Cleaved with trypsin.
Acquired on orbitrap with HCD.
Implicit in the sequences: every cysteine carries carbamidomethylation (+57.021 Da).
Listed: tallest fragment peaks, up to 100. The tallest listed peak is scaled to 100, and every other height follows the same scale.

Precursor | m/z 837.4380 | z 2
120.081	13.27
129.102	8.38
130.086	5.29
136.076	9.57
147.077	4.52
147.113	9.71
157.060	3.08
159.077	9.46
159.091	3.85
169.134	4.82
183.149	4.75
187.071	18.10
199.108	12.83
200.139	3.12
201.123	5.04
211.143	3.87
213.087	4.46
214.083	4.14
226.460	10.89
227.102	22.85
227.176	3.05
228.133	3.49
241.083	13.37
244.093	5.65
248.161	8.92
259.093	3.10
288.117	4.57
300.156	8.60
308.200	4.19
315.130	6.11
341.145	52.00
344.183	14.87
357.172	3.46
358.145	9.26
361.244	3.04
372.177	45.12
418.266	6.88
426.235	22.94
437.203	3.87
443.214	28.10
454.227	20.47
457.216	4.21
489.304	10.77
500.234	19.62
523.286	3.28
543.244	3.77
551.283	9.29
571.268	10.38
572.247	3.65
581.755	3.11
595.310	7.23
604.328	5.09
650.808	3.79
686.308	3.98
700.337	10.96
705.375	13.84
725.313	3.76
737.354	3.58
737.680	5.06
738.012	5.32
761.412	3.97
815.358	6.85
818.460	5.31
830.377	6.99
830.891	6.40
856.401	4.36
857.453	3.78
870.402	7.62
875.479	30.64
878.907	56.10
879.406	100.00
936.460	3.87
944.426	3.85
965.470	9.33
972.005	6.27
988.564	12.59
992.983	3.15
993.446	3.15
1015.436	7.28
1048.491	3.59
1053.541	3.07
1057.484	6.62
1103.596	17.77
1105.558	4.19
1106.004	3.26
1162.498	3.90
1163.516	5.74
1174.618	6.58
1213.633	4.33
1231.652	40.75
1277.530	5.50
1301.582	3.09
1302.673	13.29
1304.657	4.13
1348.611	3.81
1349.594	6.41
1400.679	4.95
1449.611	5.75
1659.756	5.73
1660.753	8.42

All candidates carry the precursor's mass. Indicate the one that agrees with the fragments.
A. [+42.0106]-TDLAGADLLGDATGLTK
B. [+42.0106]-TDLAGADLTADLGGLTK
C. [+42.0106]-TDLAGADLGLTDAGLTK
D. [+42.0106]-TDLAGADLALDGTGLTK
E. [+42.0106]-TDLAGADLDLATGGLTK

[+42.0106]-TDLAGADLGLTDAGLTK, candidate C. Number of matched b and y ions: 17 for A, 16 for B, 21 for C, 16 for D and 16 for E.

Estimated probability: 0.90
Interpreted peaks: {"b3": 372.177, "y13": 1231.652, "y9": 875.479, "b4": 443.214, "b5": 500.234, "y11": 1103.596, "a3": 344.183, "y7": 705.375, "b2-H2O": 241.083, "y14": 1302.673, "y10": 988.564, "y5": 489.304, "b6": 571.268, "y1": 147.113, "y2": 248.161, "internal DLA": 300.156, "y1-H2O": 129.102, "y4": 418.266, "y12": 1174.618, "internal AGAD": 315.130, "internal GAD": 244.093, "y8": 818.460, "y1-NH3": 130.086, "y6": 604.328, "internal TDA": 288.117, "b9": 856.401, "y13-H2O": 1213.633, "b7": 686.308, "b2": 259.093, "y3": 361.244}